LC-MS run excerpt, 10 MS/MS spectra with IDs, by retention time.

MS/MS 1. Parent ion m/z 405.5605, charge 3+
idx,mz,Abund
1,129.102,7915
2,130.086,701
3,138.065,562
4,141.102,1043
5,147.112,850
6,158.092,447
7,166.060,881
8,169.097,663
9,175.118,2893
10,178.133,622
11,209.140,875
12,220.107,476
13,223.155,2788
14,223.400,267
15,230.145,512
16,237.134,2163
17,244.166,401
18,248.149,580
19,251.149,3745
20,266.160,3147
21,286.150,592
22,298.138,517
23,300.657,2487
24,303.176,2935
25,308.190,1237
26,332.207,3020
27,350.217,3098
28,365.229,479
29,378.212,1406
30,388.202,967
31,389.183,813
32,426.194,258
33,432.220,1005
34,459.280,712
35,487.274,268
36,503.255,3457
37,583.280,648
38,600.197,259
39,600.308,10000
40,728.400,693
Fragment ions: 175.118 -> y1, 303.176 -> y2, 432.220 -> y3, 503.255 -> y4, 600.308 -> y5, 300.657 -> y5^2, 728.400 -> y6, 251.149 -> b2, 350.217 -> b3, 487.274 -> b4, 308.190 -> b5^2, 158.092 -> y1-NH3, 286.150 -> y2-NH3, 583.280 -> y5-NH3, 332.207 -> b3-H2O, 223.155 -> a2, 459.280 -> a4, 141.102 -> int PA-CO, 169.097 -> int PA, 209.140 -> int VH-CO, 237.134 -> int VH, 266.160 -> int HK, 298.138 -> int PAE, 365.229 -> int VHK, 426.194 -> int PAEQ
Proposed peptide: HLVHKPAEQR
Conf.: 0.99

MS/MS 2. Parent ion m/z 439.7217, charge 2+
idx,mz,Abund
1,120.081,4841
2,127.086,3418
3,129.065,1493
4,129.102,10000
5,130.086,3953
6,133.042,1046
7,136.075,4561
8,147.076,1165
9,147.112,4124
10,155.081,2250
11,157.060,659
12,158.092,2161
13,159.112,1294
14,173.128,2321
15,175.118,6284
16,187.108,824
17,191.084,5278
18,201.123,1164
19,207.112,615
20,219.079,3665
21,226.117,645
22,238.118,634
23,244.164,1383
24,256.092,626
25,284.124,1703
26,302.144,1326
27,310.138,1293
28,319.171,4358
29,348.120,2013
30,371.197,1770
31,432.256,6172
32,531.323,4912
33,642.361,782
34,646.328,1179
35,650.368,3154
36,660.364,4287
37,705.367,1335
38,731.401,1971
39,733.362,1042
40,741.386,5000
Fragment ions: 175.118 -> y1, 319.171 -> y3, 432.256 -> y4, 531.323 -> y5, 660.364 -> y6, 731.401 -> y7, 219.079 -> b2, 348.120 -> b3, 158.092 -> y1-NH3, 302.144 -> y3-NH3, 155.081 -> b2-CH4SO, 284.124 -> b3-CH4SO, 191.084 -> a2
Proposed peptide: M[Oxidation]AEVIGSR
Conf.: 0.99

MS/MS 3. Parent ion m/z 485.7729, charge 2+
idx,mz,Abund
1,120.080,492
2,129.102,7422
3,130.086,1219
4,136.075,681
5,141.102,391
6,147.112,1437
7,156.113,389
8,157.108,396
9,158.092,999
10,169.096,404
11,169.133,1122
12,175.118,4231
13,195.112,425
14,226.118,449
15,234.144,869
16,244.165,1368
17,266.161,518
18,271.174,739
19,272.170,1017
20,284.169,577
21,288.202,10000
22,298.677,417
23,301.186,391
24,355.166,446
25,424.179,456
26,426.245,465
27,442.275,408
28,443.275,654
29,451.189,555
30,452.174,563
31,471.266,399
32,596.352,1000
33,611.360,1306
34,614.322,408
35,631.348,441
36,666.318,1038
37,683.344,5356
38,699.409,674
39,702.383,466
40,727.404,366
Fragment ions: 175.118 -> y1, 288.202 -> y2, 471.266 -> b4, 683.344 -> b6, 157.108 -> y1-H2O, 158.092 -> y1-NH3, 271.174 -> y2-NH3, 355.166 -> b3-NH3, 666.318 -> b6-NH3, 443.275 -> a4
Proposed peptide: RTNVPDIR
Conf.: 0.90

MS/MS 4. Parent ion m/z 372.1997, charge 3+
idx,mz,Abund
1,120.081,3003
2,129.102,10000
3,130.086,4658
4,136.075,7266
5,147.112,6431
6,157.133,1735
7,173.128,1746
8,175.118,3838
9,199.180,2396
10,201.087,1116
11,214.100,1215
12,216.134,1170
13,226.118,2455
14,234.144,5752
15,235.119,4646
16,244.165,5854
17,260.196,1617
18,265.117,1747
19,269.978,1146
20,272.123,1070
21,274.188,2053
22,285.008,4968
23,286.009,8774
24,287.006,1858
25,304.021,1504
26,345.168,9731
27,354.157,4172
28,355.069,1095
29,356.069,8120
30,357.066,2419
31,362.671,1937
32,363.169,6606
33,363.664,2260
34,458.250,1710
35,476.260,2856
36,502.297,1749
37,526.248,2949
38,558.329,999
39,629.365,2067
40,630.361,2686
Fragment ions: 147.112 -> y1, 234.144 -> y2, 526.248 -> y4, 235.119 -> b2, 476.260 -> b4, 129.102 -> y1-H2O, 130.086 -> y1-NH3, 216.134 -> y2-H2O, 345.168 -> b3-H2O, 458.250 -> b4-H2O, 136.075 -> Imm-Y
Proposed peptide: HPQLLYESK
Conf.: 0.99

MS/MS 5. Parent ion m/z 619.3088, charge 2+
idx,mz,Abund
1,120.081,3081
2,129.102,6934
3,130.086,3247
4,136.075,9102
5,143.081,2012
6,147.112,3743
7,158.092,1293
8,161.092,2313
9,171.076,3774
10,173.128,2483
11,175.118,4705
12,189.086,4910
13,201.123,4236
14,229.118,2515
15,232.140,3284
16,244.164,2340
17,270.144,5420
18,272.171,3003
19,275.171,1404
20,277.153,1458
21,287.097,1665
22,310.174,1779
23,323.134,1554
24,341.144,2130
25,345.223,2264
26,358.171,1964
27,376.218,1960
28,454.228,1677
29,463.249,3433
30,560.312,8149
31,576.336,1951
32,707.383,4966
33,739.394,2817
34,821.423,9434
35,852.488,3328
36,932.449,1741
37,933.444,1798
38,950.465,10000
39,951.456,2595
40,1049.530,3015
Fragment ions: 175.118 -> y1, 232.140 -> y2, 345.223 -> y3, 560.312 -> y5, 707.383 -> y6, 821.423 -> y7, 950.465 -> y8, 1049.530 -> y9, 189.086 -> b2, 158.092 -> y1-NH3, 932.449 -> y8-H2O, 933.444 -> y8-NH3, 171.076 -> b2-H2O, 270.144 -> b3-H2O, 161.092 -> a2, 173.128 -> int TV-CO, 201.123 -> int TV, 229.118 -> int VE, 120.081 -> Imm-F
Proposed peptide: STVENFSQLGR
Conf.: 0.99

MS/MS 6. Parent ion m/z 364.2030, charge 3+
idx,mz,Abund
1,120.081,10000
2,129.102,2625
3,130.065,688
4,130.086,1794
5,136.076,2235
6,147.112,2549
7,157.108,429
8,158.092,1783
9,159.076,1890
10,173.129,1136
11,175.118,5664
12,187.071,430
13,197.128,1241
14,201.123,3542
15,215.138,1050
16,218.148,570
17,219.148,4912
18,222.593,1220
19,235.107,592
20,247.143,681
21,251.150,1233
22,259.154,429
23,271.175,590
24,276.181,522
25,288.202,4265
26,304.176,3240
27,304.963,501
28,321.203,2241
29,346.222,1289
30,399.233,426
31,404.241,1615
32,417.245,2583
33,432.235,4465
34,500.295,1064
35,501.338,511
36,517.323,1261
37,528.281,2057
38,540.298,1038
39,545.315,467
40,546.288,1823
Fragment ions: 175.118 -> y1, 288.202 -> y2, 417.245 -> y3, 546.288 -> y4, 304.176 -> b2, 432.235 -> b3, 545.315 -> b4, 157.108 -> y1-H2O, 158.092 -> y1-NH3, 271.175 -> y2-NH3, 399.233 -> y3-H2O, 528.281 -> y4-H2O, 276.181 -> a2, 404.241 -> a3, 517.323 -> a4, 120.081 -> Imm-F
Proposed peptide: RFQLEELR
Conf.: 0.99

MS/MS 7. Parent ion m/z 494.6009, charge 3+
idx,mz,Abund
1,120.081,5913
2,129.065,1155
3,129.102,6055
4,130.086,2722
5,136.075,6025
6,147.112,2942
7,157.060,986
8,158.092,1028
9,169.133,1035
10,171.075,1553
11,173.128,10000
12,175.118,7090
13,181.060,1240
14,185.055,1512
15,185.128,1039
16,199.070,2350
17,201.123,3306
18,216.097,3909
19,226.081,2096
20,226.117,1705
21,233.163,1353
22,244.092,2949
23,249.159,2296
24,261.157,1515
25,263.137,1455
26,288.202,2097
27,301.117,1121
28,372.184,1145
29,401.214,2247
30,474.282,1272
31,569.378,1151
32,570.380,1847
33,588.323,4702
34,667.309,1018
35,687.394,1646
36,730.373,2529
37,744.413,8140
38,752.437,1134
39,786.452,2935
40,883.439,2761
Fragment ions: 147.112 -> y1, 261.157 -> y2, 752.437 -> y6, 201.123 -> b2, 730.373 -> b7, 129.102 -> y1-H2O, 130.086 -> y1-NH3, 372.184 -> y3-NH3, 173.128 -> a2
Proposed peptide: LSSIDDVHLIQNK
Conf.: 0.90

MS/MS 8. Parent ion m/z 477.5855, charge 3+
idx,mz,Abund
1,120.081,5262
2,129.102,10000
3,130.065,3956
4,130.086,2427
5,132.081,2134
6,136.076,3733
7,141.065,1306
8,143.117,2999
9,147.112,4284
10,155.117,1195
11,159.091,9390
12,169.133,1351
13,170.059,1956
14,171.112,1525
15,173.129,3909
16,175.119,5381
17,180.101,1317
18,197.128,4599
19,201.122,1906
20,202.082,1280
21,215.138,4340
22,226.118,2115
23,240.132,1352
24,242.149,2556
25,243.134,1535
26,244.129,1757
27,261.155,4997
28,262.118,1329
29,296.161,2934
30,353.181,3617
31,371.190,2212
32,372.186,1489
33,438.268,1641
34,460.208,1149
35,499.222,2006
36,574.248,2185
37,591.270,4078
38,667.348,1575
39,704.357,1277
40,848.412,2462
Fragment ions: 147.112 -> y1, 261.155 -> y2, 591.270 -> y5, 704.357 -> y6, 848.412 -> y8, 243.134 -> b2, 371.190 -> b4, 129.102 -> y1-H2O, 130.086 -> y1-NH3, 244.129 -> y2-NH3, 372.186 -> y3-H2O, 460.208 -> y4-NH3, 574.248 -> y5-NH3, 296.161 -> b3-H2O, 353.181 -> b4-H2O, 215.138 -> a2, 242.149 -> int LAG
Proposed peptide: ELAGIVGSLNSENK
Conf.: 0.99

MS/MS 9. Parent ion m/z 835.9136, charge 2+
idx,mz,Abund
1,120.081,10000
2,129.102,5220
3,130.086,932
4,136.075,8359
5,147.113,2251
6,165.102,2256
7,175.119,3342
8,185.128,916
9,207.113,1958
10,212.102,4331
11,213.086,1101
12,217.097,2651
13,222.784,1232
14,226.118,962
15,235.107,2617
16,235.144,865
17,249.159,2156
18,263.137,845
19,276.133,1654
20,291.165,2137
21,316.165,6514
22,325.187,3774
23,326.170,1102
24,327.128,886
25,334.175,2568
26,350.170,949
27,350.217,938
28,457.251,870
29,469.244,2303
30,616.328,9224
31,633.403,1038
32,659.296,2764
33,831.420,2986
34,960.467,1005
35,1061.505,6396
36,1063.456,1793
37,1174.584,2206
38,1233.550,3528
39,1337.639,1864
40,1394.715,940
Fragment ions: 147.113 -> y1, 291.165 -> y3, 616.328 -> y6, 831.420 -> y8, 960.467 -> y9, 1061.505 -> y10, 1174.584 -> y11, 1337.639 -> y12, 235.107 -> b2, 334.175 -> b3, 129.102 -> y1-H2O, 130.086 -> y1-NH3, 217.097 -> b2-H2O, 316.165 -> b3-H2O, 207.113 -> a2, 213.086 -> int PD, 226.118 -> int QP, 235.144 -> int VY-CO, 263.137 -> int VY, 326.170 -> int PDL, 350.170 -> int SVY, 120.081 -> Imm-F, 136.075 -> Imm-Y
Proposed peptide: FSVYITESQPDLSGK
Conf.: 0.99

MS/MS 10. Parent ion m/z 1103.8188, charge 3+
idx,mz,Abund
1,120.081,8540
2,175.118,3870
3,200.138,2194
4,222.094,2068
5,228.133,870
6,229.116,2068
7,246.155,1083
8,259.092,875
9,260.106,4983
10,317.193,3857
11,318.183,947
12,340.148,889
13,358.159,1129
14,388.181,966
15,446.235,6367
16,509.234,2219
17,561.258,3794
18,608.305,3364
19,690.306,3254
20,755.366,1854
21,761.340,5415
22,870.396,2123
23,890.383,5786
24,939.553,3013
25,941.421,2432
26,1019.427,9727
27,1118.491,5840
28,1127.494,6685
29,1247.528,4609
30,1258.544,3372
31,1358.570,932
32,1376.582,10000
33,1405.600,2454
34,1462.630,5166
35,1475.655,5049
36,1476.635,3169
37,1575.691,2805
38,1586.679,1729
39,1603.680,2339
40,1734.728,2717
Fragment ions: 175.118 -> y1, 246.155 -> y2, 317.193 -> y3, 446.235 -> y4, 561.258 -> y5, 690.306 -> y6, 761.340 -> y7, 890.383 -> y8, 1019.427 -> y9, 1118.491 -> y10, 1247.528 -> y11, 1376.582 -> y12, 1475.655 -> y13, 1603.680 -> y14, 1734.728 -> y15, 509.234 -> b4, 608.305 -> b5, 755.366 -> b6, 870.396 -> b7, 941.421 -> b8, 1127.494 -> b10, 1258.544 -> b11, 1405.600 -> b12, 1462.630 -> b13, 1575.691 -> b14, 1358.570 -> y12-H2O, 1586.679 -> y14-NH3, 200.138 -> int QV-CO, 228.133 -> int QV, 229.116 -> int EV, 259.092 -> int EE, 260.106 -> int MQ, 318.183 -> int FGI, 340.148 -> int VEE-H2O, 358.159 -> int VEE, 120.081 -> Imm-F
Proposed peptide: LEHEVFDAGEMFGIMQVEEVEEAEDEAAR
Conf.: 0.99

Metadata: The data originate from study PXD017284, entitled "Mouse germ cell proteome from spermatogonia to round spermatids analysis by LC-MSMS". Origin (species): Mus musculus. Conditions of this sample: material: male germ cells; fraction: fraction 2. Cleaved with trypsin. The spectra come from Q Exactive HF, and fragmentation was by HCD.